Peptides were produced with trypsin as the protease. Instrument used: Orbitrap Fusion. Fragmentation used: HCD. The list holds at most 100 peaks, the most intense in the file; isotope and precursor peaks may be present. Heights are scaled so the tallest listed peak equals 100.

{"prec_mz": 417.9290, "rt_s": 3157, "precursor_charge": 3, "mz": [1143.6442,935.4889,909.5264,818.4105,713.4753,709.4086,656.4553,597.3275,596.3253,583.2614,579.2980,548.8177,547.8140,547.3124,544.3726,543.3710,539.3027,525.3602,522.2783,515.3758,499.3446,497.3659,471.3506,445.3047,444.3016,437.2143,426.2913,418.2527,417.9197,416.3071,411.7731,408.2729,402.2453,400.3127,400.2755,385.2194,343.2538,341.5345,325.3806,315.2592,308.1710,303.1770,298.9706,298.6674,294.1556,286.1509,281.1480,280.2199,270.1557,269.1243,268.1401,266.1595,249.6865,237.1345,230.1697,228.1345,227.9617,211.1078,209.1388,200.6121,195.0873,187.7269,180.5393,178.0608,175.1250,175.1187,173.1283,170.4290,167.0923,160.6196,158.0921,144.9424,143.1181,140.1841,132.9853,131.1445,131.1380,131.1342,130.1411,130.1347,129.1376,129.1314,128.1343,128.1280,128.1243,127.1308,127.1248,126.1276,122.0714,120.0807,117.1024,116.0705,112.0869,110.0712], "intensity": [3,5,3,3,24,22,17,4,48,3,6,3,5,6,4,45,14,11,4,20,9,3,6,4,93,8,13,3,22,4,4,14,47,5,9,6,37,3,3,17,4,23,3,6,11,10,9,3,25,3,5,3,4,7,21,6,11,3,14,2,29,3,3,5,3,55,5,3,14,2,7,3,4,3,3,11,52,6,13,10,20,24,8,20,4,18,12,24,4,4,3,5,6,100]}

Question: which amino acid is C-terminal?
R = arginine.

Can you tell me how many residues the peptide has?
Residues: 9.

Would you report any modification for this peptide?
Yes, the peptide is modified: a TMT 6/10/11-plex tag on the N-terminus.

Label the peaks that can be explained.
  175.12 y1 +R
  303.18 y2 +Q
  402.25 y3 +V
  539.30 y4 +H
  270.16 y4(2+)
  596.33 y5 +G
  298.67 y5(2+)
  709.41 y6 +L
  909.53 y8 +TV
  343.25 b1 +(tmt)-I
  444.30 b2 +T
  543.37 b3 +V
  656.46 b4 +L
  713.48 b5 +G
  158.09 y1-NH3
  286.15 y2-NH3
  385.22 y3-NH3
  522.28 y4-NH3
  579.30 y5-NH3
  426.29 b2-H2O
  525.36 b3-H2O
  315.26 a1
  416.31 a2
  515.38 a3
  167.09 int. GH-CO
  195.09 int. GH
  209.14 int. HV-CO
  228.13 int. VQ
  237.13 int. HV
  294.16 int. GHV
  308.17 int. LGH
  110.07 imm(H)
  112.09 imm(R-NH3)
  230.17 tag ion
  126.13 reporter
  127.12 reporter
  127.13 reporter
  128.12 reporter
  128.13 reporter
  128.13 reporter
  129.13 reporter
  129.14 reporter
  130.13 reporter
  130.14 reporter
  131.13 reporter
  131.14 reporter
  131.14 reporter
  445.30 b2 isotope
  544.37 b3 isotope
  597.33 y5 isotope

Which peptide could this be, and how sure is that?
(tmt)-ITVLGHVQR (secure)

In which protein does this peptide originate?
ATP-dependent 6-phosphofructokinase (Pfk, P52034), residues 295 to 303; the same sequence is also encoded elsewhere (other genes: 2).

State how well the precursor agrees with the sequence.
Against the calculated m/z of 417.9293, the error is -0.8 ppm.